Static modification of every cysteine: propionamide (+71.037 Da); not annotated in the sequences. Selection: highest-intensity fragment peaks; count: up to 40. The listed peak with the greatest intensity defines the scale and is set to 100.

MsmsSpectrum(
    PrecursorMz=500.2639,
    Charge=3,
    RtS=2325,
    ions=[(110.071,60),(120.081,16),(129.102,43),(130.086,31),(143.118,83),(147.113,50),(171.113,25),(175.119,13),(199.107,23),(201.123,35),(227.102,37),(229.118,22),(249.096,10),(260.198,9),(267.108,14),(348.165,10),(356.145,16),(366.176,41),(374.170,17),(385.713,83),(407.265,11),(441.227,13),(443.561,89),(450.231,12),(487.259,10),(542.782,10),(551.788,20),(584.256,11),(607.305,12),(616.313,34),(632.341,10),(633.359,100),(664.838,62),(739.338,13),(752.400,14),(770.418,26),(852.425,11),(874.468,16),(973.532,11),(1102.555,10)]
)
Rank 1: AVPEEVELAREEK, 0.99
Formula: C64H107N17O24; Error: +1.6 ppm; Share of listed intensity explained: 46%; Bonds covered: 7 of 12; Precursor neutral mass: 1497.770 Da; Order taken from the database: A1-V2, E7-L8, A9-E12
Interpreted peaks: y1-H2O (129.102), y1-NH3 (130.086), a2 (143.118), y1 (147.113), b2 (171.113), int(PEE) (356.145), y11^3 (443.561), y9-H2O^2 (542.782), y9^2 (551.788), int(PEEVE) (584.256), b6-H2O (607.305), y10^2 (616.313), y5 (632.341), y11^2 (664.838), y7 (874.468), y8 (973.532)

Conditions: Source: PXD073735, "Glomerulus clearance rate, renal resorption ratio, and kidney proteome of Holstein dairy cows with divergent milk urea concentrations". The biological material was derived from Bos taurus. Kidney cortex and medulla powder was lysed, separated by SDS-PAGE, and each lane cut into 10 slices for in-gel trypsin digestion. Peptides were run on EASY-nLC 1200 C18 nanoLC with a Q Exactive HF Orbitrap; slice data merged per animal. Digestion of the proteins employed trypsin. The instrument used was Q Exactive HF.